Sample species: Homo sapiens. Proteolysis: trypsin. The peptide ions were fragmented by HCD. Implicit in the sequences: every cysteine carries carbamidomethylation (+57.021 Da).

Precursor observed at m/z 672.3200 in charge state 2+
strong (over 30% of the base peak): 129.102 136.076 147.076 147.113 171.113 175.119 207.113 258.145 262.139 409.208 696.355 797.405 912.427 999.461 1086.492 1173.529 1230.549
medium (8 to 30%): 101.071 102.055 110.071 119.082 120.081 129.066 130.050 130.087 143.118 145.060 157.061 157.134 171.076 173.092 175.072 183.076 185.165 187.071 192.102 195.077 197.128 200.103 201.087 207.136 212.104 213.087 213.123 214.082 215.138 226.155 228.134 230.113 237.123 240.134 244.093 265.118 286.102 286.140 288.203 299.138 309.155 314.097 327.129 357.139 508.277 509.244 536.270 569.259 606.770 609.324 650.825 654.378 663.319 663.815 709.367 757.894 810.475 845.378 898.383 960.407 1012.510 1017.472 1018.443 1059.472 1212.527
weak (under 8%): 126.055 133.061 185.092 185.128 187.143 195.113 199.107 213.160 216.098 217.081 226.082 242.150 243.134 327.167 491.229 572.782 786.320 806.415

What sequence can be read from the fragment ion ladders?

The 2+ precursor at m/z 672.3200 corresponds to a neutral mass of 1342.625 Da.

y ladder, starting at 19.018 for water plus a proton, read from the C-terminus:
y1 147.113: +128.095 = K
y2 262.139: +115.026 = D
y3 409.208: +147.069 = F
y4 508.277: +99.069 = V
y5 609.324: +101.047 = T
y6 696.355: +87.031 = S
y7 797.405: +101.050 = T
y8 912.427: +115.022 = D
y9 999.461: +87.034 = S
y10 1086.492: +87.031 = S
y11 1173.529: +87.037 = S
y12 1230.549: +57.020 = G
What is left from the last y ion to MH+: 113.08 = L/I

From a start of one proton (1.007), the b ions read from the N-terminal end:
b2 171.113: +170.106 = a gap consistent with A + V, or G + L/I
b3 258.145: +87.032 = S

Result: IGSSSDTSTVFDK, 1342.625 Da (calculated). Caveat: nothing in these steps tells L from I.

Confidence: secure, 99%
Marked peaks: {"y1": 147.11, "y2": 262.14, "y3": 409.21, "y4": 508.28, "y5": 609.32, "y6": 696.36, "y7": 797.41, "y8": 912.43, "y9": 999.46, "y10": 1086.49, "y11": 1173.53, "y12": 1230.55, "b2": 171.11, "b3": 258.15, "y1-H2O": 129.10, "y1-NH3": 130.09, "y9-H2O 2+": 491.23, "y12-H2O": 1212.53, "y12-H2O 2+": 606.77, "b3-H2O": 240.13, "b4-H2O": 327.17, "a2": 143.12, "parent-H2O 2+": 663.32, "int(GS)": 145.06, "int(SS-CO)": 147.08, "int(SS-H2O)": 157.06, "int(SS)": 175.07, "int(DT)": 217.08, "imm. F": 120.08, "parent-H2O 2+ M+1": 663.82}